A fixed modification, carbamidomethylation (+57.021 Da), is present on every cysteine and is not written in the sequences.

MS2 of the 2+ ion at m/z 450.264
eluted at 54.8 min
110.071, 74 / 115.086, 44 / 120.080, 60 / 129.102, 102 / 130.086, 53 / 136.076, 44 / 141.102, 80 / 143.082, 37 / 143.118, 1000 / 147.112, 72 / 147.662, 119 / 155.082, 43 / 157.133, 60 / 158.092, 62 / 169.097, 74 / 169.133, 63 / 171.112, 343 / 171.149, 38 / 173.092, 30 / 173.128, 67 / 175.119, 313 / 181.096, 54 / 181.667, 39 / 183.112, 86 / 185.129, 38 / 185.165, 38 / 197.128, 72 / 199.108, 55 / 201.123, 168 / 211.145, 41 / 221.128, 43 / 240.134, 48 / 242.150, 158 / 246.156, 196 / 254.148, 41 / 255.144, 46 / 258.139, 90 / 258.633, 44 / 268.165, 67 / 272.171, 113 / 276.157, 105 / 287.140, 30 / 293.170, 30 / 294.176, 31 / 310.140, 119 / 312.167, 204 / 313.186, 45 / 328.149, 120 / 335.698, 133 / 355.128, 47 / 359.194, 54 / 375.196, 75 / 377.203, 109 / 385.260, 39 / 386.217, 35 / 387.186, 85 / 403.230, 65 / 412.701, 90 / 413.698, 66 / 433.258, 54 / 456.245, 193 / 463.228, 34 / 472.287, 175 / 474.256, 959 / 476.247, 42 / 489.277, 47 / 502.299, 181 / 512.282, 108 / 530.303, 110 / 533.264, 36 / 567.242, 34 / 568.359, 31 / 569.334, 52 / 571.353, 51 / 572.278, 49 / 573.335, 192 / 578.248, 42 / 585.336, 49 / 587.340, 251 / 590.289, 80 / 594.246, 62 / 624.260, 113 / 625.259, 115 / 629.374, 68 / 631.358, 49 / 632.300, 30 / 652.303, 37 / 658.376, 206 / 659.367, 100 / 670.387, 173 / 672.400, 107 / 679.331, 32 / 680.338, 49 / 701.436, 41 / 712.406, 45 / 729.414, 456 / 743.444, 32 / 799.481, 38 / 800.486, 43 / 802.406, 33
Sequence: GLAALPTEK
Chance of being right: 0.99
Not ruled out: none close
Mods: none
Theoretical neutral mass: 898.5124 Da
Bonds covered: 7 of 8
Species: Mycobacterium tuberculosis
Measured neutral mass: 898.513 Da
Ion assignments:
mz,ion
147.11,y1 +K
276.16,y2 +E
377.20,y3 +T
474.26,y4 +P
587.34,y5 +L
294.18,y5²⁺
658.38,y6 +A
729.41,y7 +A
171.11,b2 +GL
242.15,b3 +A
313.19,b4 +A
129.10,y1-H2O
130.09,y1-NH3
359.19,y3-H2O
456.25,y4-H2O
569.33,y5-H2O
143.12,a2
310.14,internal-PTE-H2O
328.15,internal-PTE
Further peaks fit a co-eluting peptide: EVPAVLDR/2 at m/z 449.75, with y1 175.12, y3 403.23, y4 502.30, y5 573.34, y6 670.39

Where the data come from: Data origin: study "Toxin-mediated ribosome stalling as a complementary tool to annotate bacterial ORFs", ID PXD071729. The sample is from Mycobacterium tuberculosis H37Rv. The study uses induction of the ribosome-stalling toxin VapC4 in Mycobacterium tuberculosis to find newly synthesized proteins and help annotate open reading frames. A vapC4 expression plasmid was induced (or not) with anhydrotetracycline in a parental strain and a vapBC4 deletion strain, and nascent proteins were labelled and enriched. The protein sample was treated with trypsin for digestion. Data acquired on Orbitrap Eclipse.